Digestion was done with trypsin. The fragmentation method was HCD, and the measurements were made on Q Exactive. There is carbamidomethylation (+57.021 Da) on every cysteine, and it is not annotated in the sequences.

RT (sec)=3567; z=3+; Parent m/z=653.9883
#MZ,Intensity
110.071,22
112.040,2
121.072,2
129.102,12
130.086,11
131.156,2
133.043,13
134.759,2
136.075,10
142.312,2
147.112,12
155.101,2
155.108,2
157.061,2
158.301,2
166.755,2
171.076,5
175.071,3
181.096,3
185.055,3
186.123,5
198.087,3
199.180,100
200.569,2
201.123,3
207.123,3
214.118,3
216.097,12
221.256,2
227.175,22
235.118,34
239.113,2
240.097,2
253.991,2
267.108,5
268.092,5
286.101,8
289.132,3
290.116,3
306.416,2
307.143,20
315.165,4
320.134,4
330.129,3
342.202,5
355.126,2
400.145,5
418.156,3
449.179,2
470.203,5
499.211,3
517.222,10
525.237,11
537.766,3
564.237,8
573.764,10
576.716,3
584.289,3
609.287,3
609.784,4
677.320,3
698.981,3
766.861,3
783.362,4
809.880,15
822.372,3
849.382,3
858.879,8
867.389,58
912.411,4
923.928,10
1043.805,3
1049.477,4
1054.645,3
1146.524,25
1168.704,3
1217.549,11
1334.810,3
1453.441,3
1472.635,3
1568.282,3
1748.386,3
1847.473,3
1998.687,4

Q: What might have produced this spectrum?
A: LLDSTNVAPHEAELYCK
Chance of being right: 0.99
Next best: -

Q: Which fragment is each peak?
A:
- 110.071: imm H
- 129.102: y1-18
- 130.086: y1-17
- 133.043: imm C(cam)
- 136.075: imm Y
- 147.112: y1
- 186.123: NV-28 internal
- 198.087: TN-18 internal
- 199.180: a2
- 207.123: PH-28 internal
- 214.118: NV internal
- 216.097: TN internal
- 227.175: b2
- 235.118: PH internal
- 239.113: HE-28 internal
- 267.108: HE internal
- 289.132: y2-18
- 290.116: y2-17
- 307.143: y2
- 315.165: TNV internal
- 330.129: EAE internal
- 342.202: b3
- 418.156: DSTN internal
- 470.203: y3
- 525.237: y8(2+)
- 564.237: PHEAE internal
- 573.764: y9(2+)
- 609.287: y10(2+)
- 609.784: y10(2+)+i
- 677.320: PHEAEL internal
- 783.362: y6
- 809.880: y14(2+)
- 858.879: y15-17(2+)
- 867.389: y15(2+)
- 912.411: y7
- 923.928: y16(2+)
- 1049.477: y8
- 1146.524: y9
- 1217.549: y10

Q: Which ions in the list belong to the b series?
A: b2 and b3.

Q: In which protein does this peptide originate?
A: BMA-MLP-1, isoform c (Bma-mlp-1, A0A1I9FZX5), residues 106 to 122.

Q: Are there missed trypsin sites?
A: No, none.

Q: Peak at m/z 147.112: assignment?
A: mz=147.112; ion=y1; description=the last residue (K), charge 1+